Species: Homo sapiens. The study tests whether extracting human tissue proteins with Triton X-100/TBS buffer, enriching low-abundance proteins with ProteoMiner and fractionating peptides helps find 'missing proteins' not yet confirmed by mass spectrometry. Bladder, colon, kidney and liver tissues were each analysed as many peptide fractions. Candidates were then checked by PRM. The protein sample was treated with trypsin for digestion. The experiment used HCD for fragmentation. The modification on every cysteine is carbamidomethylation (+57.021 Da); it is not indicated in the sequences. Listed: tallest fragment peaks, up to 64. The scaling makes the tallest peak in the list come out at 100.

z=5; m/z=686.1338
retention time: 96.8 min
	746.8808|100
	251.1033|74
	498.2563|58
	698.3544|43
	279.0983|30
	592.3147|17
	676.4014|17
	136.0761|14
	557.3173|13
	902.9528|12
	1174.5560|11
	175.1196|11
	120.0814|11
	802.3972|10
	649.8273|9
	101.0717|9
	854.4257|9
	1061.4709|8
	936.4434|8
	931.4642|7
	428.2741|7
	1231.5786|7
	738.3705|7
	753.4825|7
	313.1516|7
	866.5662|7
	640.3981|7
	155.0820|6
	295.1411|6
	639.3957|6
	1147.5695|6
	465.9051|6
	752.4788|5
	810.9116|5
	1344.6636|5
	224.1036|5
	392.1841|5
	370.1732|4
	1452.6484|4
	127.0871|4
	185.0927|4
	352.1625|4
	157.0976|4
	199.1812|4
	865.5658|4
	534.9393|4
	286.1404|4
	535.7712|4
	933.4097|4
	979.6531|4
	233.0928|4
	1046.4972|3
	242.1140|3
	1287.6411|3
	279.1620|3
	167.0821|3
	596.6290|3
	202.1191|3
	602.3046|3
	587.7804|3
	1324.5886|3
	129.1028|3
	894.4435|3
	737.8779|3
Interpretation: DYLGDFIEHYAQLGPSQPPDLAQAQDEPRR, 99%
Elemental formula: C151H224N42O50
Protein match: Transcriptional activator protein Pur-alpha (PURA, Q00577)
Organism: Homo sapiens
Interpreted peaks: Q immonium (101.0717) | F immonium (120.0814) | GP-CO internal (127.0871) | Y immonium (136.0761) | GP internal (155.0820) | PS-CO internal (157.0976) | PS-H2O internal (167.0821) | y1 (175.1196) | PS internal (185.0927) | GPS-H2O internal (224.1036) | GPS internal (242.1140) | a2 (251.1033) | b2 (279.0983) | y4(2+) (279.1620) | LGD internal (286.1404) | PSQ-H2O internal (295.1411) | PSQ internal (313.1516) | GPSQ internal (370.1732) | b3 (392.1841) | y3 (428.2741) | y12(3+) (465.9051) | y13(3+) (498.2563) | y9(2+) (535.7712) | y4 (557.3173) | y10(2+) (592.3147) | y16(3+) (602.3046) | y11(2+) (649.8273) | y12(2+) (698.3544) | y13-H2O(2+) (737.8779) | y13-NH3(2+) (738.3705) | y13(2+) (746.8808) | y14-NH3(2+) (802.3972) | y14(2+) (810.9116) | y15(2+) (854.4257) | y16-NH3(2+) (894.4435) | y16(2+) (902.9528) | y17(2+) (931.4642) | b11 (1324.5886) | b12 (1452.6484)